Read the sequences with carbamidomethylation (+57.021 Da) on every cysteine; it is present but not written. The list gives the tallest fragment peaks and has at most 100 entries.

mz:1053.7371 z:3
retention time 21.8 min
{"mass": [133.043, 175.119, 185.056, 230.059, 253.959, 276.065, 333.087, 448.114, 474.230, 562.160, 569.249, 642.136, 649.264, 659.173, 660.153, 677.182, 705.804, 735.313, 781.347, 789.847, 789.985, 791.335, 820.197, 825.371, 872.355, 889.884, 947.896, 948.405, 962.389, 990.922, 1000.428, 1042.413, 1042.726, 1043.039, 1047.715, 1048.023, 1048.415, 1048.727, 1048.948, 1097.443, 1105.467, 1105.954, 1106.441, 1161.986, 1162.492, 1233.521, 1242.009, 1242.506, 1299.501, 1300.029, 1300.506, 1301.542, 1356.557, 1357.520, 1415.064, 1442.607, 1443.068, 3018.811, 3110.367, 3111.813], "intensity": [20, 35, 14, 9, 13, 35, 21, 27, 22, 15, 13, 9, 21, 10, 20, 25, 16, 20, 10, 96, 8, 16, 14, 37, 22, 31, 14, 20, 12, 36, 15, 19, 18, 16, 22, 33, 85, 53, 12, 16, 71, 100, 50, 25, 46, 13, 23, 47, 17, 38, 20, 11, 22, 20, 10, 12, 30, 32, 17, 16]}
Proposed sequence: CDGDNDCLDNSDEAPALCHQHTCPSDR
Confidence: 0.99
Monoisotopic mass: 3158.1819 Da; Mass error: +2.4 ppm; Share of listed intensity explained: 54%; Bond coverage: 19 of 26; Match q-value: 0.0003; Source protein: Prolow-density lipoprotein receptor-related protein 1 (Lrp1, Q91ZX7); Residues: 874-900; Taxon: Mus musculus; Order not shown by the fragments: C1-D2, D9-N10, S11-D12, P15-A16, T22-C23, P24-D26
Labelled peaks: 789.847 [y13^2], 1105.467 [y19^2], 1242.506 [y21^2 M+1], 1162.492 [y20^2 M+1], 825.371 [y14^2], 990.922 [y17^2], 175.119 [y1], 276.065 [b2], 889.884 [y15^2], 448.114 [b4], 677.182 [b6], 1161.986 [y20^2], 1242.009 [y21^2], 474.230 [y4], 1356.557 [y23^2], 872.355 [y7], 1047.715 [p-H2O^3], 649.264 [y10^2], 333.087 [b3], 133.043 [a1], 660.153 [b6-NH3], 735.313 [y6], 1299.501 [y22^2], 705.804 [y11^2], 1000.428 [y8], 562.160 [b5], 820.197 [b7-NH3], 569.249 [y9^2], 1233.521 [y21-NH3^2], 659.173 [b6-H2O], 781.347 [y13-NH3^2]

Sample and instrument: This sample is of Mus musculus origin. The sample: material: primary myoblasts; genotype: floxed control (Tnf flox); time: 2 days differentiation; extract: cytoplasmic protein fraction. Digested with trypsin. The instrument in this experiment was Orbitrap Exploris 480; ions were fragmented by HCD.